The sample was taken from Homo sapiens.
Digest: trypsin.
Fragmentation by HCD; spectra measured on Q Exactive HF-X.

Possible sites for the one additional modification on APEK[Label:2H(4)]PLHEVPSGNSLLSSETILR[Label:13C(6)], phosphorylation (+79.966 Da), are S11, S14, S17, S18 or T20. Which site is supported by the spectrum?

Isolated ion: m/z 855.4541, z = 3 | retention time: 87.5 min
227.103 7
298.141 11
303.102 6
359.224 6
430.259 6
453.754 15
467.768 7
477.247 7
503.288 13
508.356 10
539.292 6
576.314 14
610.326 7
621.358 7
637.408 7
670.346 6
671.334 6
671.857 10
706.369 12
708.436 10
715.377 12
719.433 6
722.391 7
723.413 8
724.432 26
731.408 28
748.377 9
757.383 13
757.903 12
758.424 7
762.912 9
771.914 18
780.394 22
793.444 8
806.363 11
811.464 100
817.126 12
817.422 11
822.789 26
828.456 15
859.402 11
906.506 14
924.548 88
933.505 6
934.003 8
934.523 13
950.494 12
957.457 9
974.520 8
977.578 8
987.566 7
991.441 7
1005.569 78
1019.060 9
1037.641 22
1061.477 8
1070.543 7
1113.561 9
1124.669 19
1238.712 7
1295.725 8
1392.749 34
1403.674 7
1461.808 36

ion(s): y10 at 1124.669, y11 at 1238.712 and y12 at 1295.725 | fits: S11 | does not fit: S14. The ion evidence from y7 at 811.464, y8 at 924.548 and y9 at 1037.641 matches a modified S11 and not a modification on S17. Ion evidence (y6 at 724.432, y7 at 811.464 and y8 at 924.548) fits S11, not S18. The peptide is APEK[Label:2H(4)]PLHEVPS[Phospho]GNSLLSSETILR[Label:13C(6)], with the modification on S11.

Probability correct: 99%
Annotated peaks: 227.103 = internal-PE; 298.141 = b3; 359.224 = internal-PEK[Label:2H(4)]; 430.259 = b4; 453.754 = b8^2+; 477.247 = internal-PLHE; 503.288 = b9^2+; 508.356 = y4; 576.314 = internal-PLHEV; 671.857 = b13-98^2+; 715.377 = b14-98^2+; 724.432 = y6; 731.408 = y14-98^2+; 771.914 = b15-98^2+; 780.394 = y14^2+; 811.464 = y7; 822.789 = parent-98^3+; 828.456 = b16-98^2+; 906.506 = b8; 924.548 = y8; 977.578 = a9; 987.566 = b9-18; 1005.569 = b9; 1019.060 = y19-98^2+; 1037.641 = y9; 1124.669 = y10; 1238.712 = y11; 1295.725 = y12; 1461.808 = y14-98